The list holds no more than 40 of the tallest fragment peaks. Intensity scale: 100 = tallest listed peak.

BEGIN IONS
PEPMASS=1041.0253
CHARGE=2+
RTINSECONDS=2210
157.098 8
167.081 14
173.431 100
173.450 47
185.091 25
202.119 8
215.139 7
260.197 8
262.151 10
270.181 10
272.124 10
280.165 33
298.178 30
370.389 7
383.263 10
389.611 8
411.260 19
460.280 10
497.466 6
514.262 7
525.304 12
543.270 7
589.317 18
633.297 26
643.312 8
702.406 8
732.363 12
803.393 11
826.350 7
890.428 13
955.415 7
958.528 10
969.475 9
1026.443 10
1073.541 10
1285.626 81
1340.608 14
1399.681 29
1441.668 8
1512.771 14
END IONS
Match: DGVPSILNPDDANALEEALK
How sure: high, 99%
Modified residues: none
Chemical formula: C89H145N23O34
Calculated mass: 2080.0324 Da
Precursor mass error: +1.7 ppm
Cleavages seen: 10 of 19
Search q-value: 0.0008
Taxon: Clostridioides difficile
Observed mass: 2080.036 Da
Residues the ladder does not order: D1-V3, P4-I6, P9-D10, A12-A14, E17-A18, L19-K20
Labelled peaks: 260.20 -> y2, 460.28 -> y4, 589.32 -> y5, 702.41 -> y6, 958.53 -> y9, 1073.54 -> y10, 1285.63 -> y12, 643.31 -> y12^2, 1399.68 -> y13, 1512.77 -> y14, 272.12 -> b3, 280.17 -> int PSI-H2O, 298.18 -> int PSI, 411.26 -> int PSIL, 525.30 -> int PSILN

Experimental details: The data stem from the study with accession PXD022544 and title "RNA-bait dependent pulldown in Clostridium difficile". The sample was taken from Clostridioides difficile 630. Protease: trypsin. Which instrument and fragmentation? Orbitrap Fusion and HCD.